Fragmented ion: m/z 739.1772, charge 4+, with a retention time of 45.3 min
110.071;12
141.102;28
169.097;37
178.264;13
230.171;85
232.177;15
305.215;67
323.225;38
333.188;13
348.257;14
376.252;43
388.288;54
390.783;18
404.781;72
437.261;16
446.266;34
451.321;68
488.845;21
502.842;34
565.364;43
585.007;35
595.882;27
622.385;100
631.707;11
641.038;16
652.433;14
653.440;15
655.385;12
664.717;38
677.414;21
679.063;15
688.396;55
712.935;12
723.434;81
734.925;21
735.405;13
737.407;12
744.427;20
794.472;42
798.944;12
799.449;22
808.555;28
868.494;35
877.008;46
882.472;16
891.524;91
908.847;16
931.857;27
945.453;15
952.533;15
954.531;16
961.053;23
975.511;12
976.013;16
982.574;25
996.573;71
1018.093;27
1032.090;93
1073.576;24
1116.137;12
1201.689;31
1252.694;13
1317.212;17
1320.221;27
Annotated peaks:
| m/z | ion |
|---|---|
| 451.321 | y1 +K(+304.21) |
| 565.364 | y2 +N |
| 622.385 | y3 +G |
| 723.434 | y4 +T |
| 794.472 | y5 +A |
| 891.524 | y6 +P |
| 446.266 | y6^2 |
| 1201.689 | y10 |
| 882.472 | y15^2 |
| 975.511 | y16^2 +W |
| 1073.576 | y18^2 +PV |
| 376.252 | b1 +(+304.21)-A |
| 808.555 | b2 +K(+304.21) |
| 404.781 | b2^2 |
| 502.842 | b4^2 +PV |
| 595.882 | b5^2 +W |
| 677.414 | b6^2 +Y |
| 712.935 | b7^2 +A |
| 877.008 | b10^2 +GRD |
| 585.007 | b10^3 |
| 961.053 | b12^2 +PA |
| 641.038 | b12^3 |
| 996.573 | b13^2 +A |
| 664.717 | b13^3 |
| 1032.090 | b14^2 +A |
| 688.396 | b14^3 |
| 1116.137 | b16^2 +PA |
| 744.427 | b16^3 |
| 437.261 | y6-H2O^2 |
| 868.494 | b10-NH3^2 |
| 952.533 | b12-NH3^2 |
| 348.257 | a1 |
| 734.925 | precursor-NH3^4 |
| 141.102 | int. PA-CO |
| 169.097 | int. PA |
| 305.215 | intact tag |
| 976.013 | y16^2 iso1 |
Putative peptide: (+304.21)-AK(+304.21)PVWYAGRDPAAAPATGNK(+304.21) - 99%
Matched intensity: 71%
Source protein: 2-oxoglutarate dehydrogenase complex component E1 (Ogdh, Q60597)
Protein positions: 980-999
Organism: Mus musculus
Measured neutral mass: 2952.680 Da

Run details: Organism(s): Mus musculus. Conditions of this sample: material: heart. The digesting enzyme was trypsin. Recorded with HCD fragmentation (instrument: Orbitrap Fusion Lumos).